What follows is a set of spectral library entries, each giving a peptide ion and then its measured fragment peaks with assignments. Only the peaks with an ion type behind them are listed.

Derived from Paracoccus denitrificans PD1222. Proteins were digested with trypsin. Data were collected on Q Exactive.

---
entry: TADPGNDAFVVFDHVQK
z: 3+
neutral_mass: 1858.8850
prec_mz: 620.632
m_z: [129.10,130.09,145.10,147.11,155.08,173.09,257.16,258.14,269.13,270.11,275.17,284.12,288.12,374.24,384.15,400.16,436.74,455.19,511.30,524.93,626.32,742.30,773.39,778.39,786.90,872.47,971.54,1118.60,1189.64,1304.66,1475.73]
rel: [40,9,100,12,9,61,6,13,12,6,12,8,33,5,29,3,6,9,20,3,12,6,32,5,16,32,21,14,8,3,3]
ann: ["y1-H2O","y1-NH3","a2","y1","b2-H2O","b2","y2-H2O","y2-NH3","PGN internal","b3-H2O","y2","ADP internal","b3","y3","DPGN internal","FDH internal","y7(2+)","PGNDA internal","y4","y14(3+)","y5","b8","y6","y14-NH3(2+)","y14(2+)","y7","y8","y9","y10","y11","y13"]
ID confidence: 90%

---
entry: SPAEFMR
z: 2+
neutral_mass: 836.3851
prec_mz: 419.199
m_z: [60.05,70.07,84.05,102.06,104.05,112.09,120.08,141.10,157.10,158.09,167.08,169.10,173.09,175.12,185.09,201.09,238.12,256.13,289.13,298.14,306.16,348.16,375.68,385.17,436.20,453.23,564.26,582.27,636.29,653.31,750.36]
rel: [10,100,2,4,4,2,7,14,43,3,2,10,4,17,21,3,5,6,3,3,4,2,31,1,3,19,4,29,1,49,4]
ann: ["a1","imm. P","imm. E-H2O","imm. E","imm. M","imm. R-NH3","imm. F","PA-CO internal","a2","y1-NH3","b2-H2O","PA internal","AE-CO internal","y1","b2","AE internal","b3-H2O","b3","y2-NH3","PAE internal","y2","AEF internal","y6(2+)","b4","y3-NH3","y3","y4-H2O","y4","y5-NH3","y5","y6"]
ID confidence: 99%

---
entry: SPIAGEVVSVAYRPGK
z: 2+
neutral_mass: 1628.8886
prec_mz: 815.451
m_z: [129.10,147.11,157.10,157.13,183.15,185.09,185.13,211.14,258.11,280.17,282.18,286.14,298.18,301.19,339.20,341.22,351.20,357.18,369.21,426.24,457.29,468.24,527.28,537.27,555.28,567.31,620.36,626.35,636.34,654.35,666.87,691.39,723.41,753.41,771.94,790.46,806.45,822.44,877.49,921.51,976.56,1075.63,1204.66,1261.69,1329.72,1332.73,1445.81]
rel: [22,4,28,4,17,44,9,6,6,26,12,3,55,22,3,13,3,10,51,16,13,6,5,11,46,5,15,14,5,42,11,40,4,12,16,23,5,5,89,3,100,48,28,94,11,59,14]
ann: ["y1-H2O","y1","a2","IA-CO internal","PI-CO internal","b2","IA internal","PI internal","AGE internal","b3-H2O","PIA internal","GEV internal","b3","y3","PIAG internal","a4","b4-H2O","AGEV internal","b4","b5","y4","PIAGE internal","a6","b6-H2O","b6","PIAGEV internal","y5","a7","b7-H2O","b7","y13(2+)","y6","y14(2+)","b8","y15(2+)","y7","precursor-H2O(2+)","b9-H2O","y8","b10-H2O","y9","y10","y11","y12","b13","y13","y14"]
ID confidence: 99%